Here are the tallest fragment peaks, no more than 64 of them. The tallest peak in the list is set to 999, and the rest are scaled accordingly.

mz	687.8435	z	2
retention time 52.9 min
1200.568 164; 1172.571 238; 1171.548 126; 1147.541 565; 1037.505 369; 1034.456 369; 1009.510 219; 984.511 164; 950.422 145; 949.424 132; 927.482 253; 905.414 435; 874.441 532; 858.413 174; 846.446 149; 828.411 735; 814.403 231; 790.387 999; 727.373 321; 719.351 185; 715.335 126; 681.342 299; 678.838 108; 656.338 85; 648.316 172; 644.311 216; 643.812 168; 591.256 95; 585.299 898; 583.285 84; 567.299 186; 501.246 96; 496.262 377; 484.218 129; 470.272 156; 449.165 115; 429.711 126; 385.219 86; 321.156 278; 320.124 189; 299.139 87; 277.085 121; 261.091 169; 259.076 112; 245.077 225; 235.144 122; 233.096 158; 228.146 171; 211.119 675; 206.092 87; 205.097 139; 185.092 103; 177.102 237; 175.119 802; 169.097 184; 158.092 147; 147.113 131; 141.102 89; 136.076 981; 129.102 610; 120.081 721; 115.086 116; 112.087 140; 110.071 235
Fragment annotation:
y1 +R: 175.119
y3 +YY: 501.246
y4 +F: 648.316
y5 +A: 719.351
y6 +A: 790.387
y7 +D: 905.414
y8 +E: 1034.456
y9 +L: 1147.541
b2 +AR: 228.146
b4 +LE: 470.272
b5 +D: 585.299
b6 +A: 656.338
b7 +A: 727.373
b8 +F: 874.441
b9 +Y: 1037.505
b10 +Y: 1200.568
y1-NH3: 158.092
y2-NH3: 321.156
y3-NH3: 484.218
y10-NH3^2: 643.812
b2-NH3: 211.119
a8: 846.446
a9: 1009.510
a10: 1172.571
prec-H2O^2: 678.838
internal ED: 245.077
immonium R-NH3: 112.087
immonium F: 120.081
immonium Y: 136.076
y10-NH3^2+i: 644.311
Top candidate: ARLEDAAFYYR [confident, 99%]
Elemental formula: C63H91N17O18
Bond coverage: 9 of 10
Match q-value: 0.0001
Protein match: Glycine--tRNA ligase beta subunit (glyS, A0A857DGK3)
Residues: 322-332
Order not fixed by the main ion series: A1-R2
Likely interfering peptide: GFDEVFNAPHSR, 2+, precursor 688.32. Ions: b2 205.097, b3 320.124, b4 449.165, y4 496.262, y5 567.299, y6 681.342, y7 828.411, y8 927.482, y10 1171.548

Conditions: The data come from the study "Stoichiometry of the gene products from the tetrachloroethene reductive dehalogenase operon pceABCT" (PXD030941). The sample was prepared from Dehalobacter restrictus. The proteins had been digested by trypsin. Acquisition details: instrument Orbitrap Exploris 480, fragmentation HCD.